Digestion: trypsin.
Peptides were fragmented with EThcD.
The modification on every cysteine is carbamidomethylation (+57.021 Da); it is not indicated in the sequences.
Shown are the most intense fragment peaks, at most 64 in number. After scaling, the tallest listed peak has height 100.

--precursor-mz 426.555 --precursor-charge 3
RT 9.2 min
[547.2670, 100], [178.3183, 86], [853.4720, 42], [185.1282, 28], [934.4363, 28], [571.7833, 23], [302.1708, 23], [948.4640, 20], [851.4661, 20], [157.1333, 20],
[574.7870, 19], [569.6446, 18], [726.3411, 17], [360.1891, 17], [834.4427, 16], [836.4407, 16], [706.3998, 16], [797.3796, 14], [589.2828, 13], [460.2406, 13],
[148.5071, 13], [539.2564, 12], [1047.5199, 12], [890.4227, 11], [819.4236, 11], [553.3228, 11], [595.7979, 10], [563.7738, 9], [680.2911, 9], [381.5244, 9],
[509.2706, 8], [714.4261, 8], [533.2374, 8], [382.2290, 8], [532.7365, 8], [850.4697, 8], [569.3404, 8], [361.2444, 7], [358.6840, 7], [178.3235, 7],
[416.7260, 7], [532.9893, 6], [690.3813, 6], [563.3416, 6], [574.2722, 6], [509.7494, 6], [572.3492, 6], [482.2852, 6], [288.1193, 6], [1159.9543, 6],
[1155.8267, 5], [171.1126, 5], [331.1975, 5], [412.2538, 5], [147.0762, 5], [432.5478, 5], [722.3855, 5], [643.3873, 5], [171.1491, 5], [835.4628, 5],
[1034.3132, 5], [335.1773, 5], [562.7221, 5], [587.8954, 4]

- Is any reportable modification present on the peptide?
  No, none to report.

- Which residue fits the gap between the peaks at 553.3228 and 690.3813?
  The gap comes to 137.0585. The residue that fits is histidine (H), residue mass 137.0589.

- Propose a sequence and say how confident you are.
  {"ALEEEHAHLTK": 0.99}

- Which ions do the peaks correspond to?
    361.2444 y3
  569.3404 y5
  706.3998 y6
  547.2670 y9++
  482.2852 z4
  553.3228 z5
  690.3813 z6
  819.4236 z7
  948.4640 z8
  539.2564 z9++
  595.7979 z10++
  185.1282 b2
  331.1975 c3
  460.2406 c4
  589.2828 c5
  726.3411 c6
  797.3796 c7
  934.4363 c8
  1047.5199 c9
  574.7870 c10++
  157.1333 a2

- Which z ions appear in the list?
  z4, z5, z6, z7, z8, z9 and z10.